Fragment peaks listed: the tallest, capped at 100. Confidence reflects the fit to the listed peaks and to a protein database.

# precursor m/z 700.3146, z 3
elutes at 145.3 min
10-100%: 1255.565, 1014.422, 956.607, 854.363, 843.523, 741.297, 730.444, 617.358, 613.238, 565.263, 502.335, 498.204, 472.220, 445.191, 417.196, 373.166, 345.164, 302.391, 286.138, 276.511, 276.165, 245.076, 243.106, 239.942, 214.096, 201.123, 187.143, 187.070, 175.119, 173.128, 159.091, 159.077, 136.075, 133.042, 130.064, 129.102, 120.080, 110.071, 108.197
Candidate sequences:
1. DAVWWWLQC(cam)IQDYC(cam)R (0.99)
Mods: carbamidomethylation on C9 and carbamidomethylation on C14
Calculated monoisotopic mass: 2097.9189 Da
Mass error: +1.4 ppm
Bond coverage: 10 of 14
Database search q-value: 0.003
From protein: Glycogen debranching enzyme (Agl, F8VPN4)
Organism: Mus musculus
Measured neutral mass: 2097.922 Da
Peak annotations: y5 = 741.297, imm(W) = 159.091, b2 = 187.070, y4 = 613.238, imm(Y) = 136.075, a2 = 159.077, y9 = 1255.565, y1 = 175.119, y3 = 498.204, b3 = 286.138, b4 = 472.220, y7 = 1014.422, y6 = 854.363, imm(C(cam)) = 133.042
Probable second peptide in the scan: LSDEILIDILTR (2+, m/z 700.90): b2 = 201.123, y2 = 276.165, b4 = 445.191, y4 = 502.335, y5 = 617.358, y6 = 730.444, y7 = 843.523, y8 = 956.607

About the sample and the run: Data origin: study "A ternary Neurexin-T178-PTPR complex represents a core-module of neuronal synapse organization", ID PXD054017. Organisms in this study: Mus musculus and Rattus norvegicus. Sample details: material: brain membrane fraction; treatment: none (input membranes); method: Q Exactive HF-X, HCD top25. The digestion used trypsin. Precursor fragmentation: HCD.